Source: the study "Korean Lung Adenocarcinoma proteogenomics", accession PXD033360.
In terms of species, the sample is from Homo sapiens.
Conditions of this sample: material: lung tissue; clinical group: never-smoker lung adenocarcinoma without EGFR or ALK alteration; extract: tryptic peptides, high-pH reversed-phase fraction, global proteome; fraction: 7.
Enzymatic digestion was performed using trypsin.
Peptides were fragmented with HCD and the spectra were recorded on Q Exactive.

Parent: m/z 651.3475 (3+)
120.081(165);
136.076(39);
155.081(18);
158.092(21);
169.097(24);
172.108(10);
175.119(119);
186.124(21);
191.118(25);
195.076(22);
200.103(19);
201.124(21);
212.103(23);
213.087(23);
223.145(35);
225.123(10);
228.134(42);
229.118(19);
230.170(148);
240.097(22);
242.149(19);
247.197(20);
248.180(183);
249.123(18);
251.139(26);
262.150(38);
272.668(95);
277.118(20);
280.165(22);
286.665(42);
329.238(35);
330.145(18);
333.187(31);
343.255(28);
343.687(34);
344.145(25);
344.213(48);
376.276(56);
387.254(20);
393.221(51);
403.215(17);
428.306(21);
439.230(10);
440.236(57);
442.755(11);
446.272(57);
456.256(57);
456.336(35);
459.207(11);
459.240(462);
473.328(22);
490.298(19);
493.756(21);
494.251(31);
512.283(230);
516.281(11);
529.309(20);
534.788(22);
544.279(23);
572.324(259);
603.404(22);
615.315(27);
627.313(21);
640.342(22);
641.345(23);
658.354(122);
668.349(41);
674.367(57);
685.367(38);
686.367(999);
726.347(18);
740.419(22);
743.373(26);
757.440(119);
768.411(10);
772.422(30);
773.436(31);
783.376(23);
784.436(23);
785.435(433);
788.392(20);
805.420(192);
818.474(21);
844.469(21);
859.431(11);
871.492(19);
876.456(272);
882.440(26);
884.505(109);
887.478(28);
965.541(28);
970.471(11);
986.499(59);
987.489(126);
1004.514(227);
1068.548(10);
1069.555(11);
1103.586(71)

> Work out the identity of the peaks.
mz,ion
175.119,y1
262.150,y2
333.187,y3
446.272,y4
344.213,b1
459.240,b2
572.324,b3
686.367,b4
785.435,b5
884.505,b6
158.092,y1-NH3
529.309,y5-CH4SO
658.354,y6-CH4SO
805.420,y7-CH4SO
876.456,y8-CH4SO
1004.514,y9-CH4SO
1103.586,y10-CH4SO
768.411,b5-NH3
757.440,a5
172.108,QA-CO internal
200.103,QA internal
201.124,DI-CO internal
228.134,IN internal
229.118,DI internal
249.123,FE-CO internal
277.118,FE internal
120.081,F immonium
230.170,intact tag

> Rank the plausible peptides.
[TMT6plex]-NDINVVQAFEM[Oxidation]LASR
Probability: 0.90
Alternative assignments: none close

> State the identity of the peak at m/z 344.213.
m/z 344.213 corresponds to b1, i.e. the first residue (N), charge 1+.

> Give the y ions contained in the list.
y1, y2, y3 and y4.

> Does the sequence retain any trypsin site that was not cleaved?
No missed cleavages.